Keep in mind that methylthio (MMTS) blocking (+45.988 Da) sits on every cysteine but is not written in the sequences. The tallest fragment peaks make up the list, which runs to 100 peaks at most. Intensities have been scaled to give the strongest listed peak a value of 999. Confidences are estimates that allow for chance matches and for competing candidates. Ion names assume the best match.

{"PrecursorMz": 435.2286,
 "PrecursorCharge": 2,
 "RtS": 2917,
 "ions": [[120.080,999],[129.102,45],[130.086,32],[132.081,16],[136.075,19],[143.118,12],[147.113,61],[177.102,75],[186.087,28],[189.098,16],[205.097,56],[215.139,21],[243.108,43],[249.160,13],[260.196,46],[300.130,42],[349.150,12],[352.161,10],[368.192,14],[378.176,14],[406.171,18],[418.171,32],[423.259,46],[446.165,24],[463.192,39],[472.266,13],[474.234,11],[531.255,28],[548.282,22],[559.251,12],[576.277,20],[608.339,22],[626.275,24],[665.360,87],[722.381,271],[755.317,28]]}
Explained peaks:
m/z 120.080: imm(F)
m/z 722.381: y7
m/z 665.360: y6
m/z 177.102: a2
m/z 147.113: y1
m/z 205.097: b2
m/z 423.259: y3
m/z 260.196: y2
m/z 129.102: y1-H2O
m/z 243.108: GGQ internal
m/z 300.130: GGGQ internal
m/z 130.086: y1-NH3
m/z 186.087: GQ internal
m/z 608.339: y5
m/z 136.075: imm(Y)
m/z 406.171: GGQY internal
m/z 349.150: GQY internal
Possible sequences:
1. FGGGQYLK	almost certain, 99%
PTMs: none | Calculated mass: 868.4443 Da | Bonds covered: 6 of 7 | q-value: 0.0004 | Neutral mass: 868.443 Da | Stretches of unproven order: G4-Q5

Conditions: Taxonomy: Marchantia polymorpha. enzyme=trypsin. Run on Orbitrap Exploris 480, fragmented with HCD.